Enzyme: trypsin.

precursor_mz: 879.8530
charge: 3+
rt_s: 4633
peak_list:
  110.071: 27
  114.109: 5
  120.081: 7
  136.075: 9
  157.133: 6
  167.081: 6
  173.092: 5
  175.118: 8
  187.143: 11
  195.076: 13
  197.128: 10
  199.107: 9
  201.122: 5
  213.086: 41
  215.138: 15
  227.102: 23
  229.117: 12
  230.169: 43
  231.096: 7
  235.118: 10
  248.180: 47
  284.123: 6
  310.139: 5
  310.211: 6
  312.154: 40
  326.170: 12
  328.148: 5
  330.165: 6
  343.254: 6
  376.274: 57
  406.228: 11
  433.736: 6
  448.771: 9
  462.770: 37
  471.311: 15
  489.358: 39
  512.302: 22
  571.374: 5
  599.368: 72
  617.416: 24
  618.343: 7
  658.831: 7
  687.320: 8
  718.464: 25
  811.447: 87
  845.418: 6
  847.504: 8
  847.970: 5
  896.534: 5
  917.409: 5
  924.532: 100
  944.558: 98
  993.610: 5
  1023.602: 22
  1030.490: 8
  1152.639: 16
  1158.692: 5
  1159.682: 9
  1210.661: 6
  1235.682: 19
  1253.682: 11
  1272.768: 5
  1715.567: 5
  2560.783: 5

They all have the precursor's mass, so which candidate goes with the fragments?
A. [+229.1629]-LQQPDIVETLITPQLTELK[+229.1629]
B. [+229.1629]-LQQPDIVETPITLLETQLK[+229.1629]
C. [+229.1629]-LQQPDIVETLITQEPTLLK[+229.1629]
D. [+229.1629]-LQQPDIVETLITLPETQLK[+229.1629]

[+229.1629]-LQQPDIVETLITLPETQLK[+229.1629], choice D.

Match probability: 0.99
Marked peaks:
- 924.53: b6
- 944.56: y6
- 811.45: b5
- 599.37: b3
- 376.27: y1
- 230.17: cleaved tag
- 213.09: internal-PD
- 312.15: internal-VET-H2O
- 489.36: y2
- 718.46: y4
- 617.42: y3
- 227.10: internal-PE
- 1023.60: b7
- 1235.68: b9-H2O
- 1152.64: b8
- 471.31: b2
- 215.14: internal-TL
- 326.17: internal-PDI
- 229.12: internal-DI
- 1253.68: b9
- 187.14: internal-TL-CO
- 197.13: internal-TL-H2O
- 199.11: internal-PE-CO
- 847.50: y5
- 231.10: internal-ET
- 343.25: b1
- 330.17: internal-VET
- 571.37: a3
- 1158.69: y8
- 328.15: internal-PET
- 201.12: internal-DI-CO
- 896.53: a6
- 310.14: internal-PET-H2O